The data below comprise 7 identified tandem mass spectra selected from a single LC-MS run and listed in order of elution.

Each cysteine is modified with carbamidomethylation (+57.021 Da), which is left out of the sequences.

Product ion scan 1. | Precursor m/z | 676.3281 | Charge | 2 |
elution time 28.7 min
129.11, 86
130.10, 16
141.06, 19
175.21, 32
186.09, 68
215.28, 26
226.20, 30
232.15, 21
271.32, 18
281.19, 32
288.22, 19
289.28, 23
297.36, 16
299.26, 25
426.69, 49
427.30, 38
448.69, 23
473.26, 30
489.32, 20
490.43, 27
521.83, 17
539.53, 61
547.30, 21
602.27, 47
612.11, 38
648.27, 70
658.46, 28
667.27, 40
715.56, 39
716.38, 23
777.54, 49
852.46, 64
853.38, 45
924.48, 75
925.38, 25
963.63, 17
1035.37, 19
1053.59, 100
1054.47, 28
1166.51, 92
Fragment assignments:
mz,ion
175.21,y1
186.09,b2
215.28,y2-NH3
232.15,y2
271.32,a3
281.19,b3-H2O
299.26,b3
490.43,y4
547.30,y5
648.27,y6
667.27,precursor-H2O^2
777.54,y7
924.48,y8
925.38,y8+i
963.63,a9
1035.37,y9-H2O
1053.59,y9
1054.47,y9+i
1166.51,y10
Shortlist:
1. GKLEFETGEEGR (99%)

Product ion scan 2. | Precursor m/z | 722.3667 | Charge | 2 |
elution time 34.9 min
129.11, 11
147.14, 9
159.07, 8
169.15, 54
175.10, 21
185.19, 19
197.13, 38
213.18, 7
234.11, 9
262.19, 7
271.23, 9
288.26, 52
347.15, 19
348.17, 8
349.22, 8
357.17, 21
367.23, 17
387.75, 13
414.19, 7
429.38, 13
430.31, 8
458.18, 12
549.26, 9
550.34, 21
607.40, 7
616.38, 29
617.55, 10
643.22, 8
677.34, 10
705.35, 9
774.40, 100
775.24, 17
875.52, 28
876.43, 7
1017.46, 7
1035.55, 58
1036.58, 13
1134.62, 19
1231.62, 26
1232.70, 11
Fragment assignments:
mz,ion
175.10,y1
185.19,a2
213.18,b2
347.15,y3
387.75,y8^2
429.38,y9-H2O^2
549.26,y5
607.40,y12-H2O^2
616.38,y12^2
677.34,y7
774.40,y8
775.24,y8+i
875.52,y9
876.43,y9+i
1017.46,y10-H2O
1035.55,y10
1036.58,y10+i
1134.62,y11
1231.62,y12
1232.70,y12+i
Shortlist:
1. IVPVCTPGASDTAR (99%)

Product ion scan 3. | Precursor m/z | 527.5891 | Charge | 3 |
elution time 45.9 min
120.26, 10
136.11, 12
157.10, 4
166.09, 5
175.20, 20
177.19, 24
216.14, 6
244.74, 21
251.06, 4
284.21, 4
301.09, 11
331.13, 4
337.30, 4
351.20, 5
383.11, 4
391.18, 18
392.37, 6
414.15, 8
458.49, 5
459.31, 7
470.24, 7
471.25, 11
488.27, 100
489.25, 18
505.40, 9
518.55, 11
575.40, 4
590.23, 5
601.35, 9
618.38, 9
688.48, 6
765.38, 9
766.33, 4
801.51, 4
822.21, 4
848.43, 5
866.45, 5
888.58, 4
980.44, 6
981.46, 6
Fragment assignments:
mz,ion
120.26,F immonium
136.11,Y immonium
157.10,y1-H2O
175.20,y1
177.19,a2
244.74,y4^2
383.11,b6^2
391.18,y3
392.37,y3+i
470.24,y4-H2O
471.25,y4-NH3
488.27,y4
489.25,y4+i
505.40,b4
601.35,y5
618.38,b5
765.38,b6
766.33,b6+i
848.43,b7-H2O
866.45,b7
980.44,b8
Shortlist:
1. GFYHLM[+15.9949]TNLPSER (99%)

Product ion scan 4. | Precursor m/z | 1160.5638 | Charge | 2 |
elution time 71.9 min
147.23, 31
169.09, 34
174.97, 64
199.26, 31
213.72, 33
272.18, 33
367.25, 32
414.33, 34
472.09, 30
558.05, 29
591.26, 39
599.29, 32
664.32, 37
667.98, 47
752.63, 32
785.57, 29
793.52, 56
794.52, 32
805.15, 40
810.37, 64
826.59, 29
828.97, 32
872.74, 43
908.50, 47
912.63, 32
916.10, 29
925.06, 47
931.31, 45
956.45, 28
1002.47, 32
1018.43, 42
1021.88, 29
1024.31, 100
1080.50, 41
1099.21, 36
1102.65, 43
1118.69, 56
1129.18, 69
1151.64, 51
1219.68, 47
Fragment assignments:
mz,ion
174.97,y1
472.09,b5
591.26,b6-H2O
664.32,y5
793.52,y6
794.52,y6+i
908.50,y7
916.10,y17-H2O^2
925.06,y17^2
956.45,b10-NH3
1024.31,y19^2
1151.64,precursor-H2O^2
1219.68,y10
Shortlist:
1. DGTPTHGGYSGAIVVDENYVLR (90%)

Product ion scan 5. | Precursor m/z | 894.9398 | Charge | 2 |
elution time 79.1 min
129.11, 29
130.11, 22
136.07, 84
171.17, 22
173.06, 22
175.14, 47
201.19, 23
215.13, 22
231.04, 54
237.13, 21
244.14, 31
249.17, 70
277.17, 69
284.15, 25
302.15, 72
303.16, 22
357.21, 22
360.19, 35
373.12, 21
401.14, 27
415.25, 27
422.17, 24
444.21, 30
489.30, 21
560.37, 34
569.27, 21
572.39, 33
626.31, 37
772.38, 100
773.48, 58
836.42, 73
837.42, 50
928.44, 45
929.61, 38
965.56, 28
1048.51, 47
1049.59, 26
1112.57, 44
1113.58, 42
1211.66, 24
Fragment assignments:
mz,ion
129.11,y1-H2O
249.17,a2
277.17,b2
360.19,b3-H2O
422.17,y4
489.30,b4-H2O
560.37,b5-H2O
569.27,y5
626.31,y6
836.42,y8
837.42,y8+i
965.56,y9
1112.57,y10
1211.66,y11
Shortlist:
1. YLTEAVFEPLGM[+15.9949]STSK (99%)

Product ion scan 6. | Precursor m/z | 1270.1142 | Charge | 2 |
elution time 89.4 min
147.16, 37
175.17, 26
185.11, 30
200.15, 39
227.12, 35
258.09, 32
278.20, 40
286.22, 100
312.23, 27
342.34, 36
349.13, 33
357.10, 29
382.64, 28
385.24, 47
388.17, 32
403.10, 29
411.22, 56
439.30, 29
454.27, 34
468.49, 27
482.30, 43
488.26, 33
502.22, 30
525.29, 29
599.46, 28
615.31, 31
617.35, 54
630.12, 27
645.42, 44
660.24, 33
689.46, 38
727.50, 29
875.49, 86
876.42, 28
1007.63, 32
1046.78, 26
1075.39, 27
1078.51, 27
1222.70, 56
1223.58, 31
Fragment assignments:
mz,ion
147.16,y1
200.15,y2-H2O
258.09,a3
286.22,b3
385.24,b4
482.30,b5-NH3
645.42,b6-NH3
689.46,y6
875.49,y7
876.42,y7+i
1078.51,y20^2
1222.70,y10
1223.58,y10+i
Shortlist:
1. GDLVNYAGVAGDANPLHWDENIAK (90%)

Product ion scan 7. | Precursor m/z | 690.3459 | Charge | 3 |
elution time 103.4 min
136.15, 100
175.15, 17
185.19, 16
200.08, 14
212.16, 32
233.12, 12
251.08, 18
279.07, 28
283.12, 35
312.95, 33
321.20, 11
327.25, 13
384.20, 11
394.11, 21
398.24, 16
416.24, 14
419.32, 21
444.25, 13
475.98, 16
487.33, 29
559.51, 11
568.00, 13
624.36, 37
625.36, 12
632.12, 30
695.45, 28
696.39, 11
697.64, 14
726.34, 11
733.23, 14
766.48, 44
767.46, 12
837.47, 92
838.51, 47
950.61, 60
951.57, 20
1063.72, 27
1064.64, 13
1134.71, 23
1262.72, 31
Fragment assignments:
mz,ion
136.15,Y immonium
175.15,y1
251.08,a2
279.07,b2
312.95,y6^2
327.25,y3-H2O
394.11,b3
398.24,y4-H2O
416.24,y4
419.32,y9^2
475.98,y10^2
487.33,y5
559.51,y18^3 or y12-NH3^2
568.00,y12^2
624.36,y6
625.36,y6+i
632.12,y14^2
695.45,y7
696.39,y7+i
697.64,y15^2
733.23,y16^2
766.48,y8
767.46,y8+i
837.47,y9
950.61,y10
951.57,y10+i
1063.72,y11
1064.64,y11+i
1134.71,y12
1262.72,y14
Shortlist:
1. YDDPNAMGAALIAAAHAAGIR (99%)

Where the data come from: Biological source: Mycolicibacterium smegmatis. Experimental condition: material: whole cells; medium: Middlebrook 7H9; time: mid-exponential phase (OD600 0.8); genotype: wild type. Digest: trypsin. The instrument used was Orbitrap Fusion. Fragment masses are of low resolution, good to about 0.5 m/z.